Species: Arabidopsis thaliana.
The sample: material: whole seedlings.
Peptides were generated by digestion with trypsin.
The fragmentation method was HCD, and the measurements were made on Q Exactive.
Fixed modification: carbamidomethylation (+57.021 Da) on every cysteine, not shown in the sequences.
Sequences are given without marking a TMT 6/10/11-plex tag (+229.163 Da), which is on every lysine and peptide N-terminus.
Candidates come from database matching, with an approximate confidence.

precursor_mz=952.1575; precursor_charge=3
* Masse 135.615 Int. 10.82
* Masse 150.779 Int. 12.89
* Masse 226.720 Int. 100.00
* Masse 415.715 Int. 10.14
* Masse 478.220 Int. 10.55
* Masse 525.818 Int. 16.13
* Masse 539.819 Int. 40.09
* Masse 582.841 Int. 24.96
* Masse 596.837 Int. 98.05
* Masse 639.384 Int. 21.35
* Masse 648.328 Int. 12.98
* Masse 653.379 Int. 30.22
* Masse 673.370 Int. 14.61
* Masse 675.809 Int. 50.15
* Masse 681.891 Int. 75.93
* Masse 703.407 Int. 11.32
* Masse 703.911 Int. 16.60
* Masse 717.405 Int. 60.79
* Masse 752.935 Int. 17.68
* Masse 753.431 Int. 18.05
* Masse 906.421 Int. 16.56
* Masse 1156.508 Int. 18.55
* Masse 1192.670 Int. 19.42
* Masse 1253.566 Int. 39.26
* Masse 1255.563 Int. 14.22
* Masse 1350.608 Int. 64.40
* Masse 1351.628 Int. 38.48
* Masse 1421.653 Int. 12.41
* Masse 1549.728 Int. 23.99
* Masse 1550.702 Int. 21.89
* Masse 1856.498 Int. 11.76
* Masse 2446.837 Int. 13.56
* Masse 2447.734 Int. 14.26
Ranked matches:
* KFSEQNIGAAPPSYEEAVSESR - 99%
Calculated mass: 2853.4550 Da
Precursor mass error: -1.5 ppm
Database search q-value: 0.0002
Precursor neutral mass: 2853.451 Da
Matched peaks:
| m/z | ion |
|---|---|
| 478.220 | y4 |
| 539.819 | b5++ |
| 596.837 | b6++ |
| 648.328 | y6 |
| 653.379 | b7++ |
| 673.370 | b8-NH3++ |
| 675.809 | y12++ |
| 681.891 | b8++ |
| 717.405 | b9++ |
| 752.935 | b10++ |
| 753.431 | b10++ M+1 |
| 906.421 | y8 |
| 1156.508 | y10 |
| 1192.670 | b6 |
| 1253.566 | y11 |
| 1350.608 | y12 |
| 1351.628 | y12 M+1 |
| 1421.653 | y13 |
| 1549.728 | y15 |